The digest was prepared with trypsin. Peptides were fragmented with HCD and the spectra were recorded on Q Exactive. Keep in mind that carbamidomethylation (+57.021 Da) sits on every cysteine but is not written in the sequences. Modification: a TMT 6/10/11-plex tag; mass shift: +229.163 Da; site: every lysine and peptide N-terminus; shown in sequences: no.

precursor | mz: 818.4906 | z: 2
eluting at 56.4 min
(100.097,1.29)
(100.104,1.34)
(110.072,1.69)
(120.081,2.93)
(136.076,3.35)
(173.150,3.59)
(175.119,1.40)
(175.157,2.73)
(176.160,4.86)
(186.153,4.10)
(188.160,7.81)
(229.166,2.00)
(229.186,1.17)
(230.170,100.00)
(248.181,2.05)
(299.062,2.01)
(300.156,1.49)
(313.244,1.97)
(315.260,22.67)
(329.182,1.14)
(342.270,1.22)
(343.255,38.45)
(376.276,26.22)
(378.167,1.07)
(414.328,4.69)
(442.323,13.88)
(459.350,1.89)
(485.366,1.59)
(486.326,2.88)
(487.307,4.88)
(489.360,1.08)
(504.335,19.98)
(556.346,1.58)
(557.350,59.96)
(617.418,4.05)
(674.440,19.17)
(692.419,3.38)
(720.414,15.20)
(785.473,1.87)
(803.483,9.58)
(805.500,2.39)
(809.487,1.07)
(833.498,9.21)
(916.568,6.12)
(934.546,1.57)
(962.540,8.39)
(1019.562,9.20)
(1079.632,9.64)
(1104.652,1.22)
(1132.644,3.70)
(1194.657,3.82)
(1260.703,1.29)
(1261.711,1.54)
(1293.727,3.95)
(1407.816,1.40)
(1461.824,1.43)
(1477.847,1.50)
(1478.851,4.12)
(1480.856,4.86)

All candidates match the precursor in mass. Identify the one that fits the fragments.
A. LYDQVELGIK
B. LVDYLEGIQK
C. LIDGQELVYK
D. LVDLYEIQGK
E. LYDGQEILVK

The answer is B. Count of matched b and y ions: 5 for A, 18 for B, 4 for C, 12 for D and 4 for E.

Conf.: 0.99
Labelled peaks: {"cleaved tag": 230.170, "b3": 557.350, "b1": 343.255, "y1": 376.276, "a1": 315.260, "y2": 504.335, "y4": 674.440, "b4": 720.414, "b2": 442.323, "y7": 1079.632, "y5": 803.483, "b5": 833.498, "b7": 1019.562, "b6": 962.540, "y6": 916.568, "y2-NH3": 487.307, "a2": 414.328, "y3": 617.418, "y9": 1293.727, "y8": 1194.657, "b8": 1132.644, "a4": 692.419, "imm Y": 136.076, "y2-H2O": 486.326, "a5": 805.500, "y5-H2O": 785.473, "a6": 934.546, "b9 isotope": 1261.711, "internal LEG": 300.156, "b9": 1260.703, "a8": 1104.652, "internal VDY": 378.167, "p-H2O(2+)": 809.487}